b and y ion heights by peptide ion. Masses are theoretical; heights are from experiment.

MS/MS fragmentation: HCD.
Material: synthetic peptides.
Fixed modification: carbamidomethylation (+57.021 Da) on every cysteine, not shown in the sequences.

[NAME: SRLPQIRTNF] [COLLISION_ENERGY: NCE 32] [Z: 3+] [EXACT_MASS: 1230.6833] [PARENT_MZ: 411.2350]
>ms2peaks
  166.086 38 [y1]
  227.642 2 [b4²⁺]
  244.140 60 [b2]
  357.224 93 [b3]
  426.264 18 [b7²⁺]
  454.277 8 [b4]
  476.788 10 [b8²⁺]
  533.809 100 [b9²⁺]
  537.278 20 [y4]
  582.336 28 [b5]
  650.362 33 [y5]
  695.420 5 [b6]
  778.421 7 [y6]

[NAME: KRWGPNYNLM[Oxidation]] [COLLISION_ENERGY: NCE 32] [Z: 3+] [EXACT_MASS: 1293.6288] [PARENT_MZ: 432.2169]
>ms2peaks
  166.053 100 [y1]
  279.137 9 [y2]
  285.203 6 [b2]
  370.204 7 [b6²⁺]
  451.735 9 [b7²⁺]
  508.757 25 [b8²⁺]
  528.304 10 [b4]
  565.299 6 [b9²⁺]
  739.400 10 [b6]
  902.463 4 [b7]
  1016.506 12 [b8]

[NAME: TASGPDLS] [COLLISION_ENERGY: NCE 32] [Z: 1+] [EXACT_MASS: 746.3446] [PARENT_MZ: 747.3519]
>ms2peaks
  173.092 27 [b2]
  219.134 20 [y2]
  431.214 100 [y4]
  488.235 45 [y5]
  529.225 23 [b6]
  575.267 41 [y6]
  642.309 26 [b7]